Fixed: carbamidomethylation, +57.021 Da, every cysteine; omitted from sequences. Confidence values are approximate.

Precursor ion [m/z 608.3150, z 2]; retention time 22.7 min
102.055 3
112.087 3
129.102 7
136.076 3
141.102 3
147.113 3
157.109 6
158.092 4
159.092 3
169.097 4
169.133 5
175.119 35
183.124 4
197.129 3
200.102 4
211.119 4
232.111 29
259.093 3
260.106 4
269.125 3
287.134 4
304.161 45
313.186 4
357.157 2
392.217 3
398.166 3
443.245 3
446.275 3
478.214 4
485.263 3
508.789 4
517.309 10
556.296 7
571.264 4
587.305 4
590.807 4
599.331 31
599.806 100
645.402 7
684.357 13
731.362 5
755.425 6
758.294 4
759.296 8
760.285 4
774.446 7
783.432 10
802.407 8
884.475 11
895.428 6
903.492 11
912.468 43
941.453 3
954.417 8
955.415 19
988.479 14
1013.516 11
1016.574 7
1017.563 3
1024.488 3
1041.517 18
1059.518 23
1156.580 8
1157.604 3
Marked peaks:
175.12  y1
304.16  y2
731.36  y6
802.41  y7
988.48  y8
1059.52  y9
485.26  b4
556.30  b5
684.36  b6
783.43  b7
392.22  b7²⁺
912.47  b8
1041.52  b9
157.11  y1-H2O
158.09  y1-NH3
287.13  y2-NH3
211.12  b2-NH3
895.43  b8-NH3
1024.49  b9-NH3
884.48  a8
1013.52  a9
599.81  precursor-NH3²⁺
200.10  AQ internal
259.09  EE internal
102.06  immonium E
112.09  immonium R-NH3
159.09  immonium W
Possible sequences:
1. RAWAAQVEER, 0.99
PTMs: none | Elemental formula: C52H82N18O16 | Calculated monoisotopic mass: 1214.6156 Da | Neutral mass: 1214.615 Da | Order taken from the database: none

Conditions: Recorded for this sample: run type: standard. Ion dissociation was performed by HCD. These are synthetic peptides, not a digest.